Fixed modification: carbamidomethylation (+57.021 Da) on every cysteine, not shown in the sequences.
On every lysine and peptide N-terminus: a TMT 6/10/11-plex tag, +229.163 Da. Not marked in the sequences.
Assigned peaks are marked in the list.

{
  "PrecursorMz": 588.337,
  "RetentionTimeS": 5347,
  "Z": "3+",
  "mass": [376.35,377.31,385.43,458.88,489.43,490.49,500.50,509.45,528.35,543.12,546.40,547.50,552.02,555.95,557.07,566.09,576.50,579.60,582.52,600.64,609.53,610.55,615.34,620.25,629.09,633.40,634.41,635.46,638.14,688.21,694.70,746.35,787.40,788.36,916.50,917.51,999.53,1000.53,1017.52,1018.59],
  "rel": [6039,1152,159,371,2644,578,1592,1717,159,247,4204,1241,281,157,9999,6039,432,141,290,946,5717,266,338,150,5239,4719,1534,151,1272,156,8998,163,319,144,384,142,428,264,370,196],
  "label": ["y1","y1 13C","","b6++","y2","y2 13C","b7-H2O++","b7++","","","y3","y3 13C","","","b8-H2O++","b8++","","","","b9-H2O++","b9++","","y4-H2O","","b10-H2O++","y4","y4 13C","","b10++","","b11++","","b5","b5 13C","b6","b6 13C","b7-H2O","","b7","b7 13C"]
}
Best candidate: NQESVETISGLK
How sure: confident, 99%
Formula: C70[13C]8H133N17[15N]2O26
Share of listed intensity explained: 96%
Bond coverage: 7 of 11
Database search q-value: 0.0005
Protein: Uncharacterized protein (PAPYR_6373, A0ABQ8UFF5)
Residues: 203-214
Organism: Paratrimastix pyriformis
Neutral mass: 1761.989 Da
Order not fixed by the main ion series: N1-V5

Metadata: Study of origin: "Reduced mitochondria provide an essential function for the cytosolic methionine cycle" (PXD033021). The biological material was derived from Paratrimastix pyriformis. Sample conditions: material: cells; tmt channels: differential centrifugation subcellular fractions (LOPIT). Proteins were proteolysed with trypsin. Run on Orbitrap Fusion, fragmented with CID. Fragment m/z values are accurate only to about 0.5.